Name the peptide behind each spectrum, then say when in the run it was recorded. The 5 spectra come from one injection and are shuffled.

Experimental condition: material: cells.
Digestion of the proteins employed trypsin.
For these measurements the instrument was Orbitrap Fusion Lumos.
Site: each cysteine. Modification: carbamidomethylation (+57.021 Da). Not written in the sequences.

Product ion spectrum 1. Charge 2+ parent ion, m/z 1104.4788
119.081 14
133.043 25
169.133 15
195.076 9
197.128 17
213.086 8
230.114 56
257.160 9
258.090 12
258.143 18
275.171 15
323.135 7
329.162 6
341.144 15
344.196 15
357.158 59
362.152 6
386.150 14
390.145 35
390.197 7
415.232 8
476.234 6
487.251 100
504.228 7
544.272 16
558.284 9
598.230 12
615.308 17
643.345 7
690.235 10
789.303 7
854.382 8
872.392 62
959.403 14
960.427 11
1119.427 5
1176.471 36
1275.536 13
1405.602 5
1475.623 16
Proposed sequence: TQCPVFAEVGCSPCGAPDQK, confident
Ion assignments:
133.043 → imm. C(cam)
169.133 → PV-CO internal
197.128 → PV internal
213.086 → b2-NH3
230.114 → b2
257.160 → y2-H2O
258.090 → CP internal
258.143 → y2-NH3
275.171 → y2
341.144 → PDQ internal
344.196 → PVF internal
357.158 → CPV internal
362.152 → a3
386.150 → QCP internal
390.145 → b3
390.197 → y3
415.232 → PVFA internal
487.251 → y4
504.228 → CPVF internal
544.272 → PVFAE internal
558.284 → y5
598.230 → PCGAPD internal
615.308 → y6
643.345 → PVFAEV internal
854.382 → y8-H2O
872.392 → y8
1176.471 → y11
1275.536 → y12
1475.623 → y14
Elution time: 9.7 minutes

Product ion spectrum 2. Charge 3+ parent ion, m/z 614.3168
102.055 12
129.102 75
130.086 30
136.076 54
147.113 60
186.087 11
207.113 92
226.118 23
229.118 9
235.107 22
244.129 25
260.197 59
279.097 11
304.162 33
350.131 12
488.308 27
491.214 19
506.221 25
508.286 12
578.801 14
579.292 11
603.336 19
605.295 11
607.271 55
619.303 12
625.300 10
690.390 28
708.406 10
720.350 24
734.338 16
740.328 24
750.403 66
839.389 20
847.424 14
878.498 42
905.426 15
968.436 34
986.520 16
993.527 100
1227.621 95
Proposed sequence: VTHGLVTVEGQLTSDER, confident
Ion assignments:
102.055 → imm. E
304.162 → y2
506.221 → y4
508.286 → b5
607.271 → y5
690.390 → b7-H2O
708.406 → b7
720.350 → y6
905.426 → y8
993.527 → b10
Elution time: 8.0 minutes

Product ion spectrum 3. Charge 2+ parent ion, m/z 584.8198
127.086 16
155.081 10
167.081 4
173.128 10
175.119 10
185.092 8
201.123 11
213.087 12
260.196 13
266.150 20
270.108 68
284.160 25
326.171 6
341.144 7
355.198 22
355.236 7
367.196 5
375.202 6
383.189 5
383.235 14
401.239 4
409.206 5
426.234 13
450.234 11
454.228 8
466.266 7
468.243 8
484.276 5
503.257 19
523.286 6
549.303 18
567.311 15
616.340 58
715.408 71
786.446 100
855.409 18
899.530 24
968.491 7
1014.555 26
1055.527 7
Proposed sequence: GPDLAVLQAER, confident
Ion assignments:
127.086 → a2
155.081 → b2
175.119 → y1
185.092 → PD-CO internal
213.087 → PD internal
270.108 → b3
326.171 → PDL internal
355.198 → a4
375.202 → y3
383.189 → b4
426.234 → a5
454.228 → b5
503.257 → y4
616.340 → y5
715.408 → y6
786.446 → y7
899.530 → y8
1014.555 → y9
Elution time: 9.7 minutes

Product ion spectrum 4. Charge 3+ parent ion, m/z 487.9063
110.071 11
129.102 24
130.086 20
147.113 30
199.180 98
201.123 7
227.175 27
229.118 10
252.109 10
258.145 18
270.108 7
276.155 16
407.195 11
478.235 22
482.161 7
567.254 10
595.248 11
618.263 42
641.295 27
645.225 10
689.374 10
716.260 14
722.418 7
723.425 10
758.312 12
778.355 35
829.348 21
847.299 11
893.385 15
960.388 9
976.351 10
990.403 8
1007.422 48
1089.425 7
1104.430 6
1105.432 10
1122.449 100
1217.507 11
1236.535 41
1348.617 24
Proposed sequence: ILLDNDHYAMEK, confident
Ion assignments:
110.071 → imm. H
129.102 → y1-H2O
130.086 → y1-NH3
147.113 → y1
199.180 → a2
201.123 → LD-CO internal
227.175 → b2
229.118 → LD internal
258.145 → y2-H2O
276.155 → y2
407.195 → y3
478.235 → y4
482.161 → DNDH internal
641.295 → y5
778.355 → y6
893.385 → y7
990.403 → y8-NH3
1007.422 → y8
1104.430 → y9-H2O
1105.432 → y9-NH3
1122.449 → y9
1348.617 → y11
Elution time: 7.9 minutes

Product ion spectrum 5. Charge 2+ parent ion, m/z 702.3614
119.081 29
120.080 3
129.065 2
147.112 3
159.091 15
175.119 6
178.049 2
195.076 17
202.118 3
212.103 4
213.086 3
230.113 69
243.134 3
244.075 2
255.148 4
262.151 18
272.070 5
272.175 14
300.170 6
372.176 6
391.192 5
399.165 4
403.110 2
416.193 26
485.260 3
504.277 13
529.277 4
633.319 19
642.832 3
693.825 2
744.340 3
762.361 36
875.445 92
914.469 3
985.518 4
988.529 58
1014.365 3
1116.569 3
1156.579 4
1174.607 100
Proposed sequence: TQWILEEIESR, confident
Ion assignments:
159.091 → imm. W
175.119 → y1
202.118 → a2
212.103 → b2-H2O
213.086 → b2-NH3
230.113 → b2
243.134 → LE internal
262.151 → y2
272.175 → WI-CO internal
300.170 → WI internal
372.176 → LEE internal
391.192 → y3
399.165 → b3-NH3
416.193 → b3
485.260 → ILEE internal
504.277 → y4
529.277 → b4
633.319 → y5
642.832 → y10-H2O^2+
762.361 → y6
875.445 → y7
988.529 → y8
1174.607 → y9
Elution time: 13.3 minutes